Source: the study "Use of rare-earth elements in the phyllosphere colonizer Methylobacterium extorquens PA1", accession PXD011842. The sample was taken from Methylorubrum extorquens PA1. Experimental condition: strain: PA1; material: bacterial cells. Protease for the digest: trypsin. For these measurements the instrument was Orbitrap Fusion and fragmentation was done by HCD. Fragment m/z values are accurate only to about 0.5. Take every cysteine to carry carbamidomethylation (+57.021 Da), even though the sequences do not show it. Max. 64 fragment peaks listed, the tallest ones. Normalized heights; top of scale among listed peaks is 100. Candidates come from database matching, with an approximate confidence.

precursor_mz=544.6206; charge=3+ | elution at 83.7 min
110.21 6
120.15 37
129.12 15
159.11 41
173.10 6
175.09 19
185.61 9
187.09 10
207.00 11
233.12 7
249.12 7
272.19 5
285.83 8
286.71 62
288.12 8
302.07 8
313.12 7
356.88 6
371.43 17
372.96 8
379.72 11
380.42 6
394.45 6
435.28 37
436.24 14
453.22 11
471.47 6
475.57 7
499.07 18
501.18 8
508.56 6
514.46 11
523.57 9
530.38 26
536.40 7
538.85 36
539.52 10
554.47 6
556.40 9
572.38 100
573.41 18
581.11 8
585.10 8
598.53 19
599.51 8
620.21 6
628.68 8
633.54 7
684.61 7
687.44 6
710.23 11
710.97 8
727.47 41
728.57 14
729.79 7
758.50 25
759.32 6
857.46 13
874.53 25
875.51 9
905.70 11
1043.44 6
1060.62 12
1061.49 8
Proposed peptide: (carb)-LREGVEFWHFLR [uncertain]
Observed mass: 1630.840 Da
Peaks accounted for: {"immonium H": 110.21, "immonium F": 120.15, "a1+": 129.12, "immonium W": 159.11, "y1+": 175.09, "y4++": 286.71, "y5++": 379.72, "y3+": 435.28, "y3+ M+1": 436.24, "y6++": 453.22, "parent-H2O+++": 538.85, "y4-H2O+": 554.47, "y4+": 572.38, "y4+ M+1": 573.41, "b5+": 598.53, "b6+": 727.47, "b6+ M+1": 728.57, "y5+": 758.50, "y5+ M+1": 759.32, "b7-NH3+": 857.46, "b7+": 874.53, "b7+ M+1": 875.51, "y6+": 905.70, "b8+": 1060.62, "b8+ M+1": 1061.49}